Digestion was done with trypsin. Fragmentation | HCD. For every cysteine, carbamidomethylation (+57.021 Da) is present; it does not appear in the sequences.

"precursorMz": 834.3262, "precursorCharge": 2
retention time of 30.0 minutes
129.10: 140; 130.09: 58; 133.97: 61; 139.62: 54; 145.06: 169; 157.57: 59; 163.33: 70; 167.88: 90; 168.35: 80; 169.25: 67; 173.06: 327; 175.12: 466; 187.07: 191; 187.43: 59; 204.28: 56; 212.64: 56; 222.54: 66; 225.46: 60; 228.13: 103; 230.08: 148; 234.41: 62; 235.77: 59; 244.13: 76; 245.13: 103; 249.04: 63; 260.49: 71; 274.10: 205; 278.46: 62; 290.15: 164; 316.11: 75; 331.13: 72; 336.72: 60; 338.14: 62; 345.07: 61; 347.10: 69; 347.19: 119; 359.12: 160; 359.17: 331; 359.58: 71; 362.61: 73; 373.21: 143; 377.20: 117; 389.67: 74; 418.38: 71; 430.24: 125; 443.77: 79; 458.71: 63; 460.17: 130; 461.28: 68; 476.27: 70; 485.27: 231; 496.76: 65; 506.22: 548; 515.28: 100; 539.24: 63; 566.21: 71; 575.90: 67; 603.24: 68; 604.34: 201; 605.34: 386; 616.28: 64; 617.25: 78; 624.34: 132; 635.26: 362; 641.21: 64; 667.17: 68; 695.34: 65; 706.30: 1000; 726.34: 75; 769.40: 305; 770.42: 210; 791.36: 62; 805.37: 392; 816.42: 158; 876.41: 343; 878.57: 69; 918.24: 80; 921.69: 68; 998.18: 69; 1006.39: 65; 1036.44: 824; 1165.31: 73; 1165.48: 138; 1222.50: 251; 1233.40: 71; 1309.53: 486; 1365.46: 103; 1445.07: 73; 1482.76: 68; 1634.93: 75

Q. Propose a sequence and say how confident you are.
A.
1) (+43.01)-EGESGECAVAESEDR (confident)

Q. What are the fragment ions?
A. {"145.06": "a1", "173.06": "b1", "175.12": "y1", "187.07": "int(GE)", "230.08": "b2", "274.10": "int(GES)", "290.15": "y2", "331.13": "a3", "347.10": "int(GEC)", "359.12": "b3", "506.22": "y4", "603.24": "y11-NH3^2+", "617.25": "y5-H2O", "635.26": "y5", "706.30": "y6", "805.37": "y7", "876.41": "y8", "1036.44": "y9", "1165.48": "y10", "1222.50": "y11", "1309.53": "y12"}

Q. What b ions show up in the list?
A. b1, b2 and b3.

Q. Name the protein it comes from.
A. Biorientation of chromosomes in cell division protein 1-like 1 (BOD1L1, Q8NFC6), residues 1612 to 1626.